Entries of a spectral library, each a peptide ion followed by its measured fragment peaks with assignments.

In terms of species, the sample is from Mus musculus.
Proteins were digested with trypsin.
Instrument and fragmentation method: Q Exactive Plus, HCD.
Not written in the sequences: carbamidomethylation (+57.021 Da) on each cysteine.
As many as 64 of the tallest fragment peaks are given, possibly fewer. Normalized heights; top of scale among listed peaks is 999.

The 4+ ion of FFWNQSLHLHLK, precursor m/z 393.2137
110.0716 175 Imm-H
120.0809 999 Imm-F
120.0892 21
120.0936 18
129.1023 95 y1-H2O
130.0652 230
130.0862 78 y1-NH3
132.0811 51
136.0751 14
147.0915 11
147.1127 91 y1
159.0916 176 Imm-W
166.0857 31
170.0600 122
173.1285 52
175.0865 53
175.1184 17
187.0864 24
214.0973 13
223.1551 45 internal LH-CO
226.0816 15
227.1182 12
234.1237 26
239.0815 15
242.1859 13 y2-H2O
251.1501 148 internal LH
260.1966 68 y2
267.1491 146 a2
269.1596 12
275.6258 23
284.1045 26
295.1439 42 b2
301.1286 18 internal WN
306.1588 22 internal FW-CO
324.2028 69 y5^2
334.1547 13 internal FW
338.1812 20 internal SLH
364.2348 34 internal LHL
370.1989 31
380.7446 25 y6^2
388.2099 13 internal HLH
397.2551 68 y3
408.8793 12
418.2497 11
421.2602 26
422.2587 47
449.2149 16
479.7765 26 y8-NH3^2
481.2241 13 b3
501.2930 21 internal LHLH
510.3403 64 y4
519.2952 17
528.2882 21
536.8000 17 y9-NH3^2
546.2325 12
556.7932 13
562.3019 14
588.3240 14
595.2702 12 b4
619.3801 11
647.3984 64 y5
699.3570 20
760.4809 13 y6
847.5192 16 y7
Probability correct: 0.99

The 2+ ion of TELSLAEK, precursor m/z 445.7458
70.0656 233
72.0812 232
74.0605 251 a1
84.0447 130 Imm-E-H2O
84.0811 114 Imm-K-NH3
86.0967 999 Imm-L/I
87.0555 44
91.0579 34
101.0710 83
102.0550 86 Imm-E
110.0713 87
112.0869 31
115.0865 43
120.0807 114
129.1020 146 y1-H2O
130.0860 94 y1-NH3
136.0754 157
140.0701 113
141.1018 39
143.1174 36
147.1124 175 y1
158.0921 36
159.0760 37
159.1118 34
167.0551 34
168.0650 114
169.0965 52
173.1280 55 internal LS-CO
175.1185 228
185.0914 100
187.1436 49
197.1279 63
201.0867 43 internal AE
201.1226 78 internal LS
203.1020 598 a2
203.1379 86
207.1122 55
213.0859 50 b2-H2O
215.1384 130 internal EL-CO
225.1227 39 internal EL-H2O
231.0968 370 b2
240.1336 38
243.1323 97 internal EL
258.1439 98 y2-H2O
260.1966 40
276.1544 92 y2
287.1494 50
296.1963 67
338.6920 63
347.1911 157 y3
359.0267 102
401.2023 38 internal SLAE
460.2756 62 y4
508.2866 52
516.2534 33
547.3069 189 y5
549.7684 50
558.2812 81
579.3247 48
629.3411 40
655.3245 37
660.3900 320 y6
676.3713 53
789.4329 33 y7
Probability correct: 0.99

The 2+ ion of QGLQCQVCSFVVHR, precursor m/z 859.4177
120.0805 65 Imm-F
129.1021 249
130.0861 139
136.0753 458
143.1175 209
147.1125 239
158.0920 64 a2
159.0914 120
168.0757 101 b2-H2O
171.1491 75
175.1186 712 y1
186.0873 194 b2
197.1287 63
200.1400 203 internal QV-CO
201.1238 124
209.1034 64
218.1506 131
228.1348 133 internal QV
242.1485 222 internal LQ
244.1657 72
249.1606 147
254.1500 122
261.1576 67
282.1435 279 b3-NH3
289.0963 217 internal QC
299.1700 442 b3
312.1786 484 y2
320.1257 156
345.2125 117
356.1915 277
409.2200 67 b4-H2O
410.2002 392 b4-NH3
411.2464 465 y3
427.2344 141 b4
483.1907 118
510.3201 157 y4
570.2394 165 b5-NH3
625.3344 71
646.3080 75 y10^2
657.3868 133 y5
658.2956 143
678.3095 65
744.4116 347 y6
776.3729 65
797.3582 213 b7-NH3
807.4120 158
841.4253 70
842.4114 141
848.4559 149
850.4093 702 precursor-H2O^2
904.4429 999 y7
1003.5145 587 y8
1004.5353 137
1011.5251 65
1082.5400 124
1114.5464 67 y9-NH3
1124.5994 234
1131.5660 448 y9
1132.5906 144
1249.6506 585
1274.6053 152
1291.5989 749 y10
1362.7534 75
1419.6533 231 y11
Probability correct: 0.99

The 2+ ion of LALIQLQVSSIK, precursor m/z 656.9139
101.0713 248 Imm-Q
102.0552 193
110.0715 341
120.0809 762
129.1022 333 y1-H2O
130.0863 175 y1-NH3
136.0756 325
147.1127 322 y1
157.1334 396 a2
159.0917 110
169.1334 557
170.0919 125
175.1189 311
183.1492 154
185.0928 108
185.1284 999 b2
185.1646 740
187.1077 106
197.1283 447
199.1803 429
201.1234 139
211.1439 152
213.1595 231
215.1389 110
227.1754 196
228.1338 106
234.1446 102
242.1496 290
244.1656 137
253.1910 190
284.1606 305
285.1565 124
286.1393 95
298.1764 114
298.2117 704 b3
341.2185 110 internal LQV
347.2286 184 y3
353.1814 123
355.2340 127 internal LIQ
434.2630 305 y4
442.7626 112 y8-H2O^2
469.2734 99 internal QLQV
493.2520 135
521.2484 116
533.3308 226 y5
592.2851 287
598.3672 193
644.3660 98 y6-NH3
661.3877 255 y6
687.4425 119
705.3715 366
774.4739 518 y7
815.5048 107
818.4540 237
820.4326 152
884.5208 96 y8-H2O
885.5063 332 y8-NH3
902.5295 772 y8
931.5450 106
1015.6140 436 y9
1028.5909 484
1099.4570 224
1115.6251 424
1128.6984 138 y10
Probability correct: 0.99